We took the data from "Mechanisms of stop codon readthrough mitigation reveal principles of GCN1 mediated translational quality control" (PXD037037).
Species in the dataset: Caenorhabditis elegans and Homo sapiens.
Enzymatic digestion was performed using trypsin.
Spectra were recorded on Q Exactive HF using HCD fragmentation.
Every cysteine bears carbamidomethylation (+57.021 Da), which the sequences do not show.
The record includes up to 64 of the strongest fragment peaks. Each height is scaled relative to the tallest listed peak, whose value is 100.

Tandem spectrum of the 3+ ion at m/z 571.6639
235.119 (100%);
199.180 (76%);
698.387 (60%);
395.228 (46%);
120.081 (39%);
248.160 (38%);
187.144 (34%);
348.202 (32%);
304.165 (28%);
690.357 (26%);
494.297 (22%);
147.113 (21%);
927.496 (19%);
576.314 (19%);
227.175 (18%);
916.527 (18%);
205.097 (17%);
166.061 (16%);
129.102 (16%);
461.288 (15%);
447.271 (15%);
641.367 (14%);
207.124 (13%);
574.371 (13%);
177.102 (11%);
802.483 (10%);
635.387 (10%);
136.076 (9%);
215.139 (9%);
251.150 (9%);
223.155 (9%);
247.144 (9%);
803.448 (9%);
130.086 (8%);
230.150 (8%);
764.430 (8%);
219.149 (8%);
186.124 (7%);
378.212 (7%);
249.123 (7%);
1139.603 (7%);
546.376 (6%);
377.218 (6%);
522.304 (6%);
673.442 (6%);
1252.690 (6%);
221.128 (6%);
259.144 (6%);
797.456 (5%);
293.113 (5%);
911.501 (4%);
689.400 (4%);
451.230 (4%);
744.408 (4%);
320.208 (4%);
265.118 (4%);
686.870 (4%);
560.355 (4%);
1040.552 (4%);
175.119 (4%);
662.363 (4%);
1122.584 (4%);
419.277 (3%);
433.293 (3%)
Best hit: LLPHIVENVGFVFTK 99%
PTMs: none; Molecular formula: C83H129N19O20; Monoisotopic mass: 1711.9661 Da; Precursor mass error: +2.2 ppm; Explained intensity: 81%; Bonds covered: 12 of 14; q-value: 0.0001; Protein's organism: Caenorhabditis elegans; Precursor neutral mass: 1711.970 Da; Residues the ladder does not order: P3-H4
Peak annotations: 120.081 [F immonium], 129.102 [y1-18], 130.086 [y1-17], 147.113 [y1], 177.102 [int. GF-28], 199.180 [a2], 205.097 [int. GF], 207.124 [int. PH-28], 219.149 [int. FV-28], 221.128 [int. FT-28], 223.155 [int. HI-28], 227.175 [b2], 230.150 [y2-18], 235.119 [int. PH], 247.144 [int. FV], 248.160 [y2], 249.123 [int. FT], 251.150 [int. HI], 304.165 [int. VGF], 348.202 [int. LPH], 377.218 [y3-18], 395.228 [y3], 433.293 [a4], 447.271 [int. PHIV], 461.288 [b4], 494.297 [y4], 546.376 [a5], 574.371 [b5], 576.314 [int. PHIVE], 641.367 [y5], 673.442 [b6], 686.870 [y12-17^2], 690.357 [int. PHIVEN], 698.387 [y6], 797.456 [y7], 802.483 [b7], 911.501 [y8], 916.527 [b8], 1122.584 [y10-17], 1139.603 [y10], 1252.690 [y11]